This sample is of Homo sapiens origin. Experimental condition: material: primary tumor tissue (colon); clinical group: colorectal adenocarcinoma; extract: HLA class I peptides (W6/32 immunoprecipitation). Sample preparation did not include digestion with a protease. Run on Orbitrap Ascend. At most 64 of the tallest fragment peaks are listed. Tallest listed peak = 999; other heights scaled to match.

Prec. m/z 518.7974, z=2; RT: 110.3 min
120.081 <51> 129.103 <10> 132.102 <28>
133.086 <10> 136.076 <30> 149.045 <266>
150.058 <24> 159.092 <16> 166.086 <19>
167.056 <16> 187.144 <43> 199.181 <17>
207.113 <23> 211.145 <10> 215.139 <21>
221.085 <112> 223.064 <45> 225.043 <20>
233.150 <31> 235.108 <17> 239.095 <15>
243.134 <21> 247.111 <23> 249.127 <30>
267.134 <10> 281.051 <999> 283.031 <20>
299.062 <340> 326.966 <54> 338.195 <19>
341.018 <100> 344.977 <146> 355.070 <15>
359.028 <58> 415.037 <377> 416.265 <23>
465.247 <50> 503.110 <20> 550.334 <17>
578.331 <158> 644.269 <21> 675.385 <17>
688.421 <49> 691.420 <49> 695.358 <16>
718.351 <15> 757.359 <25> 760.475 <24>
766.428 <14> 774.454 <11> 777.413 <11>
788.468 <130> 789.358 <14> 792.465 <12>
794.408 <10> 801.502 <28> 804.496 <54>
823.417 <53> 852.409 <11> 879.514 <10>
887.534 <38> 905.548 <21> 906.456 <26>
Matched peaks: 150.058: y(1)+ | 249.127: y(2)+ | 338.195: b(6)++ | 465.247: b(4)+ | 550.334: a(5)+ | 578.331: b(5)+ | 675.385: b(6)+ | 760.475: a(7)+ | 788.468: b(7)+ | 887.534: b(8)+
Proposed sequence: HDLVLPLVM
ID confidence: probable
Alternative assignments: none in contention
Mods: none; Formula: C48H81N11O12S; Bond coverage: 5 of 8; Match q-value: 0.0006; Protein match: Proline-, glutamic acid- and leucine-rich protein 1 (PELP1, Q8IZL8); Residues: 549-557; Organism: Homo sapiens; Precursor neutral mass: 1035.580 Da; Order not shown by the fragments: H1-V4